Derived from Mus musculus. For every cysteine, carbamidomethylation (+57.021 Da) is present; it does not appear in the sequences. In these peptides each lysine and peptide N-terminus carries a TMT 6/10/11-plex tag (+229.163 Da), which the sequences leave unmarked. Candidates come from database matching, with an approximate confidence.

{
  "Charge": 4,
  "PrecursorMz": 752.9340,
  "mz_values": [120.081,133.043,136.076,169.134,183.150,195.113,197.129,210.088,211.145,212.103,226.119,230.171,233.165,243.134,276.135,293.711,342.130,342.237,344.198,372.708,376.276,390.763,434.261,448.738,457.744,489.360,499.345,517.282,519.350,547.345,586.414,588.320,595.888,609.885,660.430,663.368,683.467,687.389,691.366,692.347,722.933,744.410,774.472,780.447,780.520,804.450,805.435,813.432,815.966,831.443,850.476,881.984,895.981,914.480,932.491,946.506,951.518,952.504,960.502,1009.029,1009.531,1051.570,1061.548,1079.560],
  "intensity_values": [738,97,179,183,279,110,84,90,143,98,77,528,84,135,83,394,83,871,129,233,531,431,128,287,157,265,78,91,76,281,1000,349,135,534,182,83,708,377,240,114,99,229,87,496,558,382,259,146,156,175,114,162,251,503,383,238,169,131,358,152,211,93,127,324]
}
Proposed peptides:
- GFLINSKPEN[Deamidated]ACEPIVPPPLK (prob. 80%)
- GFLIN[Deamidated]SKPENACEPIVPPPLK (prob. 20%)
These differ only in where the modification sits.
Source protein: E3 ubiquitin-protein ligase RNF13 (Rnf13, O54965)
Annotated peaks (first sequence): immonium F (120.081) | immonium C(cam) (133.043) | int. VP-CO (169.134) | int. PI-CO (183.150) | int. PP (195.113) | int. VP (197.129) | int. PI (211.145) | intact tag (230.171) | y3^2 (293.711) | int. PEN[Deamidated] (342.130) | y4^2 (342.237) | y1 (376.276) | y5^2 (390.763) | b2 (434.261) | y2 (489.360) | a3 (519.350) | b3 (547.345) | y3 (586.414) | b7^2 (609.885) | b4 (660.430) | y4 (683.467) | b9^2 (722.933) | b5 (774.472) | b10^2 (780.447) | y5 (780.520) | b11^2 (815.966) | b12^2 (895.981) | b13^2 (960.502) | b14^2 (1009.029) | b14^2 M+1 (1009.531)